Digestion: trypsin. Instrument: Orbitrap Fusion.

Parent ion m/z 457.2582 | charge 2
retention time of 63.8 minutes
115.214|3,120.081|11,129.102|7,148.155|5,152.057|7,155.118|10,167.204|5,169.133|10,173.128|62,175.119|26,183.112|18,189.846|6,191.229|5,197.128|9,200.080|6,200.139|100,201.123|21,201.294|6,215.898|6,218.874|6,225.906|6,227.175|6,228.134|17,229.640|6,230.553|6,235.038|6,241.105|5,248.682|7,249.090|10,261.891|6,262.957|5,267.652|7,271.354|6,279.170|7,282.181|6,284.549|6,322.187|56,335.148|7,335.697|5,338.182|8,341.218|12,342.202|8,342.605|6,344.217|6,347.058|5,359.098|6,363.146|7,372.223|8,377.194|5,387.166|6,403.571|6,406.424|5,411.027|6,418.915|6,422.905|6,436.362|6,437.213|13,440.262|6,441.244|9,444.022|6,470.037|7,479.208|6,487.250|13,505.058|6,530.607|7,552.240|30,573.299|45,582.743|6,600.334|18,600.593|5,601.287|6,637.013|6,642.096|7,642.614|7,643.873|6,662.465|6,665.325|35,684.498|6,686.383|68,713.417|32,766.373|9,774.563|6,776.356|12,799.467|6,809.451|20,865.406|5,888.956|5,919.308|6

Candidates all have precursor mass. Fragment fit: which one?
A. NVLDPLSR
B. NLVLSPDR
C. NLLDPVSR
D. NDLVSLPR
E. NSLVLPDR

Best fit: C

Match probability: 99%
Annotated peaks: a2 at 200.139 | y6 at 686.383 | y5 at 573.299 | y1 at 175.119 | b2 at 228.134 | b3 at 341.218 | y4-NH3 at 441.244 | LLD internal at 342.202 | y4-H2O at 440.262 | y7 at 799.467 | y4^2 at 229.640